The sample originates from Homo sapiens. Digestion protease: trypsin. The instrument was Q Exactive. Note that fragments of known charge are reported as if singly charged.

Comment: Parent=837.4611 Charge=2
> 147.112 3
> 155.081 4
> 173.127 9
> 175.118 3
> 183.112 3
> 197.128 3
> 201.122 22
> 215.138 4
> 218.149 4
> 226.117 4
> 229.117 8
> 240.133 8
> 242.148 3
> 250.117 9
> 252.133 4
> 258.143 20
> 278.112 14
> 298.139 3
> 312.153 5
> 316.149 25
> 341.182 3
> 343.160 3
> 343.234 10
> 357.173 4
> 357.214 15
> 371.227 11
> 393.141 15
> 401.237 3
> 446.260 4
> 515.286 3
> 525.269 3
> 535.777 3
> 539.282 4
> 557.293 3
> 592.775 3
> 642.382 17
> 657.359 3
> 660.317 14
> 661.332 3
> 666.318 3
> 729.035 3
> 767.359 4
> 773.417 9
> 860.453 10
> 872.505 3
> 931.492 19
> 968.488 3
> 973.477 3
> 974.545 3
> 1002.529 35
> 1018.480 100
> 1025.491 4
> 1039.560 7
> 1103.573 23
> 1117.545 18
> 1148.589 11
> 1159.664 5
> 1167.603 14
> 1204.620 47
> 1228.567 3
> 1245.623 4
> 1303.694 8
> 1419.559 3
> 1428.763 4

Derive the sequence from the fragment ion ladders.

Given a precursor m/z of 837.4611 and a charge of 2+, the neutral mass equals 1672.908 Da.

For the y series, read from the C-terminus and start from water plus a proton (19.018):
y1 147.112: +128.094 = K
y2 218.149: +71.037 = A
y4 446.260: +228.111 = a gap that fits D + L/I, or E + V, or M + P (order open)
y6 642.382: +196.122 = a gap that fits P + V (order open)
y7 773.417: +131.035 = M
y8 860.453: +87.036 = S
y9 931.492: +71.039 = A
y10 1002.529: +71.037 = A
y11 1103.573: +101.044 = T
y12 1204.620: +101.047 = T
y13 1303.694: +99.074 = V
How far from the last y ion to MH+? 370.22 = residues left unassigned

b ions: N-terminus first, starting mass one proton (1.007):
b2 201.122: +200.115 = a gap that fits L/I + S, or T + V (order open)
b3 258.143: +57.021 = G
b4 371.227: +113.084 = L/I

Partial sequence: [gap 200.115]GLVTTAASM[gap 196.122][gap 228.111]AK. L is written for L/I.

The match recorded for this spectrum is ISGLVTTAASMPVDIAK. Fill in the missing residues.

200.115: IS, 200.116 by calculation
196.122: PV, 196.121 by calculation
228.111: DI, 228.111 by calculation
Its calculated mass is 1672.907 Da, and the precursor gives 1672.908.

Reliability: very strong, 99%
Ion assignments:
mz,ion
147.112,y1
173.127,a2
183.112,b2-H2O
197.128,internal PV
201.122,b2
218.149,y2
229.117,internal DI
240.133,b3-H2O
258.143,b3
312.153,internal PVD
343.234,a4
357.214,internal SGLV
371.227,b4
446.260,y4
642.382,y6
773.417,y7
860.453,y8
931.492,y9
1002.529,y10
1103.573,y11
1204.620,y12
1303.694,y13